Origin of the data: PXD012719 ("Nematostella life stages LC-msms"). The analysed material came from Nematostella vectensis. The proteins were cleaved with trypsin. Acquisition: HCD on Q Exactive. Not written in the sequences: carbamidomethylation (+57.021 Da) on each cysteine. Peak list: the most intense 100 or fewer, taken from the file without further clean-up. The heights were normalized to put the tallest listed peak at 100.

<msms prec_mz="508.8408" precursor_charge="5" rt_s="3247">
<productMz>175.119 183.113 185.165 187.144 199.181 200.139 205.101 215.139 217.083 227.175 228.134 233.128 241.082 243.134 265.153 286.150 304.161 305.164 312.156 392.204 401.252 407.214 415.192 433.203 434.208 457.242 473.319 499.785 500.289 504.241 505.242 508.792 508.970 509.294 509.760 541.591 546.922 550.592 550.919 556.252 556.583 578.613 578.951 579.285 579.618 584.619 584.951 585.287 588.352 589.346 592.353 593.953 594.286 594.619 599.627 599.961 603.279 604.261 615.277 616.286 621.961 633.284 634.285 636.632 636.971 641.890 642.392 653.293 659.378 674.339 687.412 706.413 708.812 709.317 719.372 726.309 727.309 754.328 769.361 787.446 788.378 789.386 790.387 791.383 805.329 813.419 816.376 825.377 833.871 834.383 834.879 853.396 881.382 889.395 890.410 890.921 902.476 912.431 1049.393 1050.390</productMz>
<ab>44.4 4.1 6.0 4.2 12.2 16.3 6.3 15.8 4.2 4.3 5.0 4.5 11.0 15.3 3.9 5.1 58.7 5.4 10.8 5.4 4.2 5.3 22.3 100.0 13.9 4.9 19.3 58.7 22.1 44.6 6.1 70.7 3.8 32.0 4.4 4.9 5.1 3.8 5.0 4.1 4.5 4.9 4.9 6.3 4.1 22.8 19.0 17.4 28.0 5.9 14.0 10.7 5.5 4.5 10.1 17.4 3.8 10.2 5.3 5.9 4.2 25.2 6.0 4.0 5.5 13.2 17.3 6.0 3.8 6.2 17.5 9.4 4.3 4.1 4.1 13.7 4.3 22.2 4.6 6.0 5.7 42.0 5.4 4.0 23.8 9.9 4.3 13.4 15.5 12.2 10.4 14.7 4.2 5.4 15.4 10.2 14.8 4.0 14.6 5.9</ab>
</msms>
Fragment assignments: y(1) +R at 175.12, y(2) +E at 304.16, y(3) +E at 433.20, y(4) +A at 504.24, y(5) +E at 633.28, y(14)^3+ at 579.29, b(4) at 603.28, b(6) +SD at 805.33, b(8) +ED at 1049.39, b(10)^2+ +KK at 653.29, b(13)^2+ +PYT at 833.87, b(13)^3+ at 556.25, b(14)^2+ +I at 890.41, b(14)^3+ at 593.95, b(15)^3+ +Q at 636.63, y(2)-H2O at 286.15, y(3)-H2O at 415.19, y(5)-H2O at 615.28, b(13)-NH3^2+ at 825.38, y(2) isotope at 305.16, y(3) isotope at 434.21, y(4) isotope at 505.24, b(13)^3+ isotope at 556.58, y(14)^3+ isotope at 579.62, b(14)^3+ isotope at 594.29, b(14)^3+ 2nd isotope at 594.62, y(5) isotope at 634.29, b(15)^3+ isotope at 636.97, b(8) isotope at 1050.39
Rank 1: WREMSDEDKKPYTIQEAEER 99%
Molecular formula: C108H166N30O39S
Calculated mass: 2539.1649 Da
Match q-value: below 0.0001
Precursor neutral mass: 2539.168 Da
Residues the ladder does not order: W1-M4, S5-D6, E7-D8, P11-T13